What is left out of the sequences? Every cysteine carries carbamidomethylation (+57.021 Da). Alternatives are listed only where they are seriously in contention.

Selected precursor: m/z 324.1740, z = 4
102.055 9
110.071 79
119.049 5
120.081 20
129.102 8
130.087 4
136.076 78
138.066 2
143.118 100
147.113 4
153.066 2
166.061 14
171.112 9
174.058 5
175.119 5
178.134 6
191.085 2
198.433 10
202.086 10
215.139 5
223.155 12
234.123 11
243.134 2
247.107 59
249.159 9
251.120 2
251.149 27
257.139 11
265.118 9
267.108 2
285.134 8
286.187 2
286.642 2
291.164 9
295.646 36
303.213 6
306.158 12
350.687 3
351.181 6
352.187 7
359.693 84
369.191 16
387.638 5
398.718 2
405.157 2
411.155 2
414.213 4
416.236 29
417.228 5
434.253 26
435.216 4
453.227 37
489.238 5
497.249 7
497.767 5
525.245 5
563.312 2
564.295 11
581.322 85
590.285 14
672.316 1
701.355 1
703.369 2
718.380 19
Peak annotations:
mz,ion
147.113,y1 +K
303.213,y2 +R
434.253,y3 +M
581.322,y4 +F
291.164,y4(2+)
718.380,y5 +H
359.693,y5(2+)
416.236,y6(2+) +L
497.767,y7(2+) +Y
171.112,b2 +GL
129.102,y1-18
130.087,y1-17
286.187,y2-17
417.228,y3-17
563.312,y4-18
564.295,y4-17
701.355,y5-17
351.181,y5-17(2+)
143.118,a2
215.139,internal-LE-28
223.155,internal-LH-28
243.134,internal-LE
251.149,internal-LH
257.139,internal-HF-28
285.134,internal-HF
414.213,internal-YLH
435.216,internal-FMR
102.055,imm. E
110.071,imm. H
120.081,imm. F
136.076,imm. Y
First choice: GLEYLHFMRK
P(correct): 0.99
Mass error: -2.4 ppm | Explained intensity: 68% | Neutral mass: 1292.667 Da

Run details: The sample originates from Homo sapiens. Experimental condition: strain: HEK293; material: cells; extract: total proteome; method: SILAC labelling; fraction: 08. The digestion used trypsin. How were the ions fragmented? By HCD.